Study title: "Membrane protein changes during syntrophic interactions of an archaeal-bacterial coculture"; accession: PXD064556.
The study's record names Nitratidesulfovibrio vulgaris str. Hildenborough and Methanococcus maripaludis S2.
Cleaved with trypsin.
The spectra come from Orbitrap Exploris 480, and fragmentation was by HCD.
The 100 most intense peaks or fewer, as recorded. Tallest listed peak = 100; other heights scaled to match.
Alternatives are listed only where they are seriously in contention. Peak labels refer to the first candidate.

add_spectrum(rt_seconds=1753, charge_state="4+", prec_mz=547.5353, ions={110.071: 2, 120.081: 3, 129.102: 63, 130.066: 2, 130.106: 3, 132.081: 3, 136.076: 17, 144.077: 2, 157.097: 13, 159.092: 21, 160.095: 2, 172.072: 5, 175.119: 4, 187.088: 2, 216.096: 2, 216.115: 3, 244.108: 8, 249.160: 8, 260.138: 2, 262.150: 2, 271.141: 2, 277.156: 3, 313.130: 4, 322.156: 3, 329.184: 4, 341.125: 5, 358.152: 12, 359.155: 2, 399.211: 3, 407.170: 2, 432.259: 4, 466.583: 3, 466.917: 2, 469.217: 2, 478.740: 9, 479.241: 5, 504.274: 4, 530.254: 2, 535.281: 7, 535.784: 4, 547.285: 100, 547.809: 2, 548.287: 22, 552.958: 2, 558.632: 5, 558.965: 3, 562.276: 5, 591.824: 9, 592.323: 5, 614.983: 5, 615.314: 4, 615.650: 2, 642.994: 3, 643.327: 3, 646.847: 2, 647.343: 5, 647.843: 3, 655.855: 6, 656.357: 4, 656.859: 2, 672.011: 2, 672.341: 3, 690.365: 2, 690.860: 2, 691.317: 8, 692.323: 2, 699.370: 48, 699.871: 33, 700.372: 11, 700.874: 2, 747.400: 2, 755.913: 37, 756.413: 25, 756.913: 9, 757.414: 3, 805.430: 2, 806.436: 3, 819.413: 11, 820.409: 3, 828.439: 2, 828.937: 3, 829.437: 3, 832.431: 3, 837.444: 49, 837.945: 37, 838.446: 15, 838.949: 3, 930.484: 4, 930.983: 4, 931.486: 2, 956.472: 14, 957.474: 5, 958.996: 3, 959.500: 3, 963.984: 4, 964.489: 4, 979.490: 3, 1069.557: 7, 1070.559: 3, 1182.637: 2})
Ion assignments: 175.119 = y1 +R, 262.150 = y2 +S, 399.211 = y3 +H, 562.276 = y4 +Y, 691.317 = y5 +E, 819.413 = y6 +K, 956.472 = y7 +H, 478.740 = y7²⁺, 1069.557 = y8 +L, 535.281 = y8²⁺, 1182.637 = y9 +I, 591.824 = y9²⁺, 655.855 = y10²⁺ +Q, 699.370 = y11²⁺ +S, 466.583 = y11³⁺, 755.913 = y12²⁺ +L, 504.274 = y12³⁺, 837.444 = y13²⁺ +Y, 558.632 = y13³⁺, 930.484 = y14²⁺ +W, 958.996 = y15²⁺ +G, 157.097 = b2 +GV, 271.141 = b3 +N, 646.847 = y10-H2O²⁺, 647.343 = y10-NH3²⁺, 690.365 = y11-H2O²⁺, 690.860 = y11-NH3²⁺, 747.400 = y12-NH3²⁺, 828.439 = y13-H2O²⁺, 129.102 = a2, 144.077 = int NG-CO, 172.072 = int NG, 216.096 = int SQ, 216.115 = int GW-CO, 244.108 = int GW, 249.160 = int YL-CO, 277.156 = int YL, 329.184 = int LSQ, 358.152 = int NGW, 407.170 = int GWY, 110.071 = immonium H, 136.076 = immonium Y, 159.092 = immonium W, 130.106 = a2 13C, 160.095 = immonium W 13C, 359.155 = int NGW 13C, 466.917 = y11³⁺ 13C, 479.241 = y7²⁺ 13C, 535.784 = y8²⁺ 13C, 558.965 = y13³⁺ 13C, 592.323 = y9²⁺ 13C, 647.843 = y10-NH3²⁺ 13C, 656.357 = y10²⁺ 13C, 656.859 = y10²⁺ 13C2, 692.323 = y5 13C, 699.871 = y11²⁺ 13C, 700.372 = y11²⁺ 13C2, 700.874 = y11²⁺ 13C3, 756.413 = y12²⁺ 13C, 756.913 = y12²⁺ 13C2, 757.414 = y12²⁺ 13C3, 820.409 = y6 13C, 828.937 = y13-H2O²⁺ 13C, 829.437 = y13-H2O²⁺ 13C2, 837.945 = y13²⁺ 13C, 838.446 = y13²⁺ 13C2, 838.949 = y13²⁺ 13C3, 930.983 = y14²⁺ 13C, 931.486 = y14²⁺ 13C2, 957.474 = y7 13C, 959.500 = y15²⁺ 13C, 1070.559 = y8 13C
Putative peptide: GVNGWYLSQILHKEYHSR (0.50); alternatively GVNGWYLSQLLHKEYHSR (0.50)
The sequence fits with Ile and with Leu.
Observed mass: 2186.112 Da